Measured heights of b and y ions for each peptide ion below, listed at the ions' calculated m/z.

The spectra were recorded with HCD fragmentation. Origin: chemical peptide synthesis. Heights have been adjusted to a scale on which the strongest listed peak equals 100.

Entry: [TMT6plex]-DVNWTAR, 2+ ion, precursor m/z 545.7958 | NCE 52
345.197 ... 100 = b_1
175.119 ... 79 = y_1
558.308 ... 58 = b_3
444.266 ... 36 = b_2
246.156 ... 15 = y_2
746.394 ... 11 = y_6
347.204 ... 6 = y_3
647.326 ... 5 = y_5
533.283 ... 4 = y_4
744.388 ... 3 = b_4

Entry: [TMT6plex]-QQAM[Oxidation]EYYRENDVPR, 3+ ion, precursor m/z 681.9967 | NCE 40
371.240 ... 100 = y_3
175.119 ... 56 = y_1
272.172 ... 36 = y_2
486.287 ... 30 = b_2
358.229 ... 28 = b_1
557.324 ... 26 = b_3
729.353 ... 17 = y_6
606.294 ... 15 = y_9++
600.310 ... 12 = y_5
837.375 ... 7 = b_11++
833.402 ... 6 = b_5
670.815 ... 5 = y_10++
704.360 ... 3 = b_4
443.230 ... 2 = y_7++
524.762 ... 2 = y_8++
996.466 ... 2 = b_6

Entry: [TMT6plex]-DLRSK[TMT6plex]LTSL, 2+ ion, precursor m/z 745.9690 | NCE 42
573.874 ... 100 = y_8++
517.332 ... 43 = y_7++
345.197 ... 36 = b_1
877.556 ... 16 = y_6
614.382 ... 14 = b_3
1146.741 ... 14 = y_8
458.281 ... 8 = b_2
701.414 ... 7 = b_4
529.840 ... 6 = b_5++
636.906 ... 6 = b_7++
680.422 ... 6 = b_8++
586.382 ... 5 = b_6++
1033.657 ... 5 = y_7
219.134 ... 4 = y_2
790.524 ... 4 = y_5
132.102 ... 2 = y_1

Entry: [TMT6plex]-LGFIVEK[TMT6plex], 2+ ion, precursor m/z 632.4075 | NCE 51
400.276 ... 100 = b_2
547.344 ... 75 = b_3
343.254 ... 51 = b_1
376.276 ... 36 = y_1
505.318 ... 19 = y_2
660.428 ... 15 = b_4
604.387 ... 12 = y_3
717.471 ... 3 = y_4
759.497 ... 3 = b_5
921.561 ... 1 = y_6

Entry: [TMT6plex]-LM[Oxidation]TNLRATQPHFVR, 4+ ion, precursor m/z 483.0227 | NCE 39
421.256 ... 100 = y_3
558.315 ... 41 = y_4
175.119 ... 37 = y_1
655.367 ... 33 = y_5
328.187 ... 26 = y_5++
279.661 ... 23 = y_4++
637.858 ... 22 = b_9++
274.187 ... 19 = y_2
343.254 ... 19 = b_1
573.829 ... 15 = b_8++
446.918 ... 11 = y_11+++
490.290 ... 5 = b_2
478.259 ... 4 = y_8++
487.786 ... 4 = b_6++
523.305 ... 3 = b_7++
556.310 ... 3 = y_9++
720.397 ... 3 = y_12++
442.741 ... 2 = y_7++
480.600 ... 2 = y_12+++
612.852 ... 2 = y_10++
669.873 ... 2 = y_11++
705.380 ... 2 = b_4
503.612 ... 1 = b_11+++
783.426 ... 1 = y_6
884.474 ... 1 = y_7
955.511 ... 1 = y_8

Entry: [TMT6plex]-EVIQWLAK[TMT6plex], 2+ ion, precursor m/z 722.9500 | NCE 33
699.424 ... 100 = b_4
458.281 ... 99 = b_2
571.365 ... 95 = b_3
359.213 ... 88 = b_1
746.476 ... 85 = y_4
447.313 ... 84 = y_2
376.276 ... 71 = y_1
560.397 ... 63 = y_3
874.535 ... 62 = y_5
998.587 ... 49 = b_6
885.503 ... 45 = b_5
987.619 ... 44 = y_6
1086.687 ... 26 = y_7
1069.624 ... 23 = b_7

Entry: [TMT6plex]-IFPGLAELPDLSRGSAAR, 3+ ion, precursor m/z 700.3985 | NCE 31
409.236 ... 100 = y_8++
571.817 ... 100 = y_11++
805.436 ... 72 = y_16++
878.971 ... 62 = y_17++
957.561 ... 49 = b_7
343.254 ... 43 = b_1
490.323 ... 40 = b_2
963.038 ... 23 = b_17++
1282.724 ... 16 = b_10
515.275 ... 14 = y_10++
757.481 ... 14 = b_5
1070.645 ... 12 = b_8
828.518 ... 11 = b_6
644.397 ... 10 = b_4
461.247 ... 7 = y_5
756.910 ... 7 = y_15++
1029.544 ... 6 = y_10
671.857 ... 5 = y_13++
817.464 ... 5 = y_8
819.974 ... 5 = b_13++
636.339 ... 3 = y_12++
728.399 ... 3 = y_14++
352.694 ... 2 = y_7++
466.749 ... 2 = y_9++
309.178 ... 1 = y_6++

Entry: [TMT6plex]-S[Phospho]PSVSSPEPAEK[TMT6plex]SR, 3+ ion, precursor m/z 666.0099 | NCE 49
458.774 ... 100 = y_6++
175.119 ... 99 = y_1
916.541 ... 79 = y_6
397.169 ... 73 = b_1
1142.637 ... 32 = y_8
571.822 ... 23 = y_8++
619.409 ... 21 = y_3
310.208 ... 19 = y_3++
262.151 ... 18 = y_2
1316.701 ... 14 = y_10
819.489 ... 13 = y_5
748.451 ... 8 = y_4
1045.584 ... 8 = y_7
1229.669 ... 8 = y_9
615.338 ... 7 = y_9++
658.854 ... 7 = y_10++
374.729 ... 6 = y_4++
1415.769 ... 5 = y_11
708.388 ... 4 = y_11++